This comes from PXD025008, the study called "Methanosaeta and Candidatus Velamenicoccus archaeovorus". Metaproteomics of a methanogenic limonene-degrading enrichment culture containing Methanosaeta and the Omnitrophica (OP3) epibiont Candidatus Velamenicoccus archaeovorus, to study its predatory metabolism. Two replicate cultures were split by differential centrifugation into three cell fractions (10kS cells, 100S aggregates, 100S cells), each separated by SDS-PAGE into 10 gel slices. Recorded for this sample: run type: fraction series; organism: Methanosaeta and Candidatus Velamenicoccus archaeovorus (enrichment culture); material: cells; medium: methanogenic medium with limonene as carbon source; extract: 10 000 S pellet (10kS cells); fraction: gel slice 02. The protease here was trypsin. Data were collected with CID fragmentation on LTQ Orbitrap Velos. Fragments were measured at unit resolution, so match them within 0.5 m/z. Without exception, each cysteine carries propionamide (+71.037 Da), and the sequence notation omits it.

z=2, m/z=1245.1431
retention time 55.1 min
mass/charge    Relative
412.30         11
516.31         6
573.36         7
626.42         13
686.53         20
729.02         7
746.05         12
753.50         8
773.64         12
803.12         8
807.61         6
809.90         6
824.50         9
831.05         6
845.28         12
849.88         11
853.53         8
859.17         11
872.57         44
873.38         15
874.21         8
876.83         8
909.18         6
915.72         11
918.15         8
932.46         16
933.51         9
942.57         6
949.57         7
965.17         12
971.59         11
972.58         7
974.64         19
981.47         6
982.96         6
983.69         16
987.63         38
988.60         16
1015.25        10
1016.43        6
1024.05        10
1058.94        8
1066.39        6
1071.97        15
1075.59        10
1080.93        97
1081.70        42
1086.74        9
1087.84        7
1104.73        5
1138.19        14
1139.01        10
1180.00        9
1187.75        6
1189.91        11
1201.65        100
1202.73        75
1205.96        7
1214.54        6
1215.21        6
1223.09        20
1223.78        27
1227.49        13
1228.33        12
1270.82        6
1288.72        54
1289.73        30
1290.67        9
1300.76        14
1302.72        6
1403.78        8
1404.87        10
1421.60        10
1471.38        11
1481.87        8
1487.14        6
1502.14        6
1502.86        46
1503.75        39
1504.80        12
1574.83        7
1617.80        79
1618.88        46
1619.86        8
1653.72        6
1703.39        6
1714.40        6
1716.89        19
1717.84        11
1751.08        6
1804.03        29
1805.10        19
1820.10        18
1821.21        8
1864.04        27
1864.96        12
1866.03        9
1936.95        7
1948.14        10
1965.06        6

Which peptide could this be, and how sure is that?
{"ITDISRPTTTDVSDDVFTIAPPK": 0.99}

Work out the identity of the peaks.
y4 412.30, y6 626.42, b6 686.53, y7 773.64, b16^2 859.17, y8 872.57, y8 M+1 873.38, y18-H2O^2 971.59, y9 987.63, y9 M+1 988.60, y19-H2O^2 1015.25, y19^2 1024.05, y20^2 1080.93, b10 1086.74, b10 M+1 1087.84, y21^2 1138.19, b11 1201.65, b11 M+1 1202.73, y12-H2O 1270.82, y12 1288.72, y12 M+1 1289.73, b12 1300.76, y13 1403.78, b14 1502.86, b14 M+1 1503.75, y14 1504.80, b15 1617.80, b15 M+1 1618.88, b16 1716.89, b16 M+1 1717.84, y17 1804.03, y17 M+1 1805.10, b17 1864.04, b17 M+1 1864.96, a18 1936.95, b18 1965.06

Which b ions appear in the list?
b6, b10, b11, b12, b14, b15, b16, b17 and b18.